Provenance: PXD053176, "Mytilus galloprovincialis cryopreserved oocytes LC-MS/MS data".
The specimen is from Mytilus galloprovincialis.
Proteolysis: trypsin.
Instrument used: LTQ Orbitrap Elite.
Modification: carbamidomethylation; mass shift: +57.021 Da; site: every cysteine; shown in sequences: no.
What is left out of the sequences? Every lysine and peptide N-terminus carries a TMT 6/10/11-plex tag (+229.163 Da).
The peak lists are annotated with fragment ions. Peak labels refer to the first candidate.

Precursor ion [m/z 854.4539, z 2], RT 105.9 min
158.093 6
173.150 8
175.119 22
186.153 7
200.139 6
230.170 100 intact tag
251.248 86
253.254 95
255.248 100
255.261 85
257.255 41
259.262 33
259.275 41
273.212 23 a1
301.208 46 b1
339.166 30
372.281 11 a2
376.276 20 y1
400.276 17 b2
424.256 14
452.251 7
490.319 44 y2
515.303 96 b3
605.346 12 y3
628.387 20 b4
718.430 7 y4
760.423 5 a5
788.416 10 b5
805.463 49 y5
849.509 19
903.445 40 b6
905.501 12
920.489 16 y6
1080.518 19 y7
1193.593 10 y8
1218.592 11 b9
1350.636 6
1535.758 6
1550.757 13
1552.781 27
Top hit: AVDICN(+0.98)SLDNK - 99%
Modifications: deamidation on N6
Theoretical neutral mass: 1706.8915 Da
Precursor error: +1.0 ppm
Matched intensity: 46%
Cleavages seen: 10 of 10
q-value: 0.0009
Taxon: Mytilus galloprovincialis